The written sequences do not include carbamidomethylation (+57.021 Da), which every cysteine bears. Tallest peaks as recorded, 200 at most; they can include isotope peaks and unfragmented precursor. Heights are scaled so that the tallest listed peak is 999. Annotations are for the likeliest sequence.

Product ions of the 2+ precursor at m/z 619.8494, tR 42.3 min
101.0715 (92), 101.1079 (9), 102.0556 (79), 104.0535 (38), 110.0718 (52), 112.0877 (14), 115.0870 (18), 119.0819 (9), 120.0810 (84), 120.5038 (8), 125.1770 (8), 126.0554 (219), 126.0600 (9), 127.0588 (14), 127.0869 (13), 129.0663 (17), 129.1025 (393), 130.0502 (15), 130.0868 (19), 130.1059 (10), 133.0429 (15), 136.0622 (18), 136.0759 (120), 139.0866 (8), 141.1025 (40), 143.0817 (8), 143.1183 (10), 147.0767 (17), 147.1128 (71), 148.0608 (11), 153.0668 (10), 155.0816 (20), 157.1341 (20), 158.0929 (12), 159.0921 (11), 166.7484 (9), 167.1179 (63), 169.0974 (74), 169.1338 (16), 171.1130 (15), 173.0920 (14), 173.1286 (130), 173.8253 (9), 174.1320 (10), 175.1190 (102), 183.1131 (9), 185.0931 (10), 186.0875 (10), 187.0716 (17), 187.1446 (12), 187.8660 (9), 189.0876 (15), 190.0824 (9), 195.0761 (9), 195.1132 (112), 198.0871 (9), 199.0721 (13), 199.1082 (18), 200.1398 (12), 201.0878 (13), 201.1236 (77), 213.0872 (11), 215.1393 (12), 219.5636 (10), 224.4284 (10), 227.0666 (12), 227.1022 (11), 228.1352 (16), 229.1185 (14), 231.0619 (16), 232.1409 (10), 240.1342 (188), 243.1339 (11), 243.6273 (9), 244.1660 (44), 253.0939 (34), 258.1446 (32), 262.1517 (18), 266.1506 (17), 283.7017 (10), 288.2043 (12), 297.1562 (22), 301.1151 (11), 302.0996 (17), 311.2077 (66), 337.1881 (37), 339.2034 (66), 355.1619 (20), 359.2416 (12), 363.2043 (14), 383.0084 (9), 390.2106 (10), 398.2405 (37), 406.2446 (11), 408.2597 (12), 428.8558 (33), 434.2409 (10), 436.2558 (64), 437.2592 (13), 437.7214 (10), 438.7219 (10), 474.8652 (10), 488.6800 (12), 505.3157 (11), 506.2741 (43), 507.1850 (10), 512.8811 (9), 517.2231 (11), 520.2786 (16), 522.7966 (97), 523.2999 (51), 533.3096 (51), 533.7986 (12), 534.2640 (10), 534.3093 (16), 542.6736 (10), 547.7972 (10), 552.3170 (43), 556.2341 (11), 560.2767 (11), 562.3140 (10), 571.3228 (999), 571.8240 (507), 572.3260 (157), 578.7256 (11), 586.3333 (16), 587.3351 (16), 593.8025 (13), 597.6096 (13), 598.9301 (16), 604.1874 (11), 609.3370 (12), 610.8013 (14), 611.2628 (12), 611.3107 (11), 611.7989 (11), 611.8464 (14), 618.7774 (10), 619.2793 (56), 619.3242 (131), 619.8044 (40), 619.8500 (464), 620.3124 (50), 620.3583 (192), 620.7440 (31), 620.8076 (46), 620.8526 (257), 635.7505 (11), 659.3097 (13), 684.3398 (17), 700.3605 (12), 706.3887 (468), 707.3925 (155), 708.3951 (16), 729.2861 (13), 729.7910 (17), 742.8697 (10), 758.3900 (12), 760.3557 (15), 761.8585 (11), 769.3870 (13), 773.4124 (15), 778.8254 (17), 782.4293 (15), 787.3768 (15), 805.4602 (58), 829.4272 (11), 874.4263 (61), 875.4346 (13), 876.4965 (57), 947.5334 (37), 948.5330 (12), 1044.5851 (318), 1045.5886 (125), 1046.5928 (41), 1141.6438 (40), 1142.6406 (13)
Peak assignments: y13(2+) (571.32) | y13(2+) 13C (571.82) | y8 (706.39) | precursor(2+) (619.85) | y1-H2O (129.10) | y12 (1044.59) | int. PAA (240.13) | y13(2+) 13C2 (572.33) | y8 13C (707.39) | y12 13C (1045.59) | b2 (195.11) | y12(2+) (522.80) | int. PA (169.10) | y1 (147.11) | int. PAAV (339.20) | int. PPAAV (436.26) | a2 (167.12) | y9 (805.46) | y10 (876.50) | y12(2+) 13C (523.30) | b6 (533.31) | y2 (244.17) | y6 (552.32) | y12 13C2 (1046.59) | int. PA-CO (141.10) | y13 (1141.64) | y4 (398.24) | y11 (947.53) | int. PPAA (337.19) | int. PG (155.08) | y1-NH3 (130.09) | int. AA-CO (115.09) | int. PPA (266.15) | y8 13C2 (708.40) | b6 13C (534.31) | int. AV (171.11) | b4 (363.20) | int. PG-CO (127.09) | y13 13C (1142.64) | int. PPAAV 13C (437.26) | y7 (609.34) | y11 13C (948.53) | a6 (505.32) | a5 (406.24) | b5 (434.24) | y1-H2O 13C (130.11) | int. AV-CO (143.12) | imm K (101.11) | int. AA (143.08)
Proposed peptides: {"PPPAAVPGPGPGPK": 0.99}
Mods: none
Chemical formula: C58H91N15O15
Theoretical neutral mass: 1237.6819 Da
Share of listed intensity explained: 60%
From protein: Splicing factor, proline- and glutamine-rich (SFPQ, P23246)
Position in protein: 186-199
Organism: Homo sapiens
Measured neutral mass: 1237.684 Da
Stretches of unproven order: P9-G10, P11-G12

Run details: The sample derives from Homo sapiens. Conditions of this sample: strain: K562; material: nuclear fraction; extract: total protein; method: nanoLC-MS/MS Q Exactive Plus, data-dependent. How were the ions fragmented? By HCD.